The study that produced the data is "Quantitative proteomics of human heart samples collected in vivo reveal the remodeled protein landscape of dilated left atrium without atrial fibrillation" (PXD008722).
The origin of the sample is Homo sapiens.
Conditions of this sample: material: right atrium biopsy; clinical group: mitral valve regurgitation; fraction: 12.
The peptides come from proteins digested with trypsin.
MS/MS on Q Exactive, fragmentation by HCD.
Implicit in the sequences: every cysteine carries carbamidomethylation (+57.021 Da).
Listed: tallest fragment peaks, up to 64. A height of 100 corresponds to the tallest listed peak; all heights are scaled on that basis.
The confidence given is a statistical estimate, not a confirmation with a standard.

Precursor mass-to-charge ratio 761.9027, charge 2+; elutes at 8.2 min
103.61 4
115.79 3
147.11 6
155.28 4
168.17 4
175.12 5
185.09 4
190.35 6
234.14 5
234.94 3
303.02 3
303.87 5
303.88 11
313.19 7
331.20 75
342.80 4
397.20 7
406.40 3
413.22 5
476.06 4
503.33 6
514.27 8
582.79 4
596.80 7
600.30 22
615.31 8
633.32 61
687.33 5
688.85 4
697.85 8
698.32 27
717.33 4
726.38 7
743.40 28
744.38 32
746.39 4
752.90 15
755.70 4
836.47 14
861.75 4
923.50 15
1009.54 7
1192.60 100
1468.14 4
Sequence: AANRTPPKSPGDPSK
Est. probability: 0.99
PTMs: none | Chemical formula: C64H107N21O22 | Backbone bonds with an ion: 8 of 14 | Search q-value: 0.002 | Source protein: Tubulin polymerization-promoting protein (TPPP, O94811) | Protein positions: 10-24
Labelled peaks:
103.61 4 ?
115.79 3 ?
147.11 6 y1
155.28 4 ?
168.17 4 ?
175.12 5 ?
185.09 4 internal SP
190.35 6 ?
234.14 5 y2
234.94 3 ?
303.02 3 ?
303.87 5 ?
303.88 11 ?
313.19 7 y3-H2O
331.20 75 y3
342.80 4 ?
397.20 7 ?
406.40 3 ?
413.22 5 b4
476.06 4 ?
503.33 6 ?
514.27 8 b5
582.79 4 ?
596.80 7 b12++
600.30 22 y6
615.31 8 ?
633.32 61 ?
687.33 5 y7
688.85 4 b14++
697.85 8 ?
698.32 27 ?
717.33 4 ?
726.38 7 y14++
743.40 28 ?
744.38 32 ?
746.39 4 ?
752.90 15 prec-H2O++
755.70 4 ?
836.47 14 b8
861.75 4 ?
923.50 15 b9
1009.54 7 y10
1192.60 100 b12
1468.14 4 ?